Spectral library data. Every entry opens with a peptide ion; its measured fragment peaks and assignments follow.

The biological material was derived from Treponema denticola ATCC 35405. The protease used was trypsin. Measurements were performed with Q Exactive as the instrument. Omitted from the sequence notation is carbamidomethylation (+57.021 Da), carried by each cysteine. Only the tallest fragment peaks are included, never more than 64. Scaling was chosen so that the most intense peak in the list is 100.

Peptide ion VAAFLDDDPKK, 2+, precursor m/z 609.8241
120.081[27] <Imm-F> | 129.066[4] | 129.102[100] <y1-H2O> | 130.086[31] <y1-NH3> | 136.076[88] |
141.102[5] | 143.118[51] <a2> | 147.113[39] <y1> | 155.118[4] | 171.113[44] <b2> |
173.092[5] | 175.119[18] | 185.093[4] | 191.118[9] | 197.129[4] |
201.123[6] | 207.113[28] | 217.082[5] | 219.113[6] | 223.107[8] |
226.083[6] | 226.121[4] | 226.155[28] | 229.117[6] | 233.165[4] |
235.108[26] | 240.134[5] | 242.150[13] <b3> | 244.165[7] | 246.156[5] |
246.181[13] | 247.144[6] | 258.145[16] | 262.151[6] | 275.208[4] <y2> |
276.155[7] | 294.181[4] | 299.140[4] | 345.225[8] | 357.214[6] |
364.152[20] | 372.261[33] <y3> | 375.231[5] | 387.189[5] | 458.310[4] |
490.288[4] | 529.349[6] | 602.314[6] <y5> | 605.316[5] | 630.394[7] |
717.336[5] <y6> | 717.449[7] | 733.409[5] | 804.457[9] | 830.427[9] <y7> |
918.502[10] | 921.475[4] | 977.494[5] <y8> | 1029.537[4] | 1030.519[4] <y9-H2O> |
1043.561[4] | 1047.544[9] | 1048.538[9] <y9> | 1130.585[4]
Confidence: 99%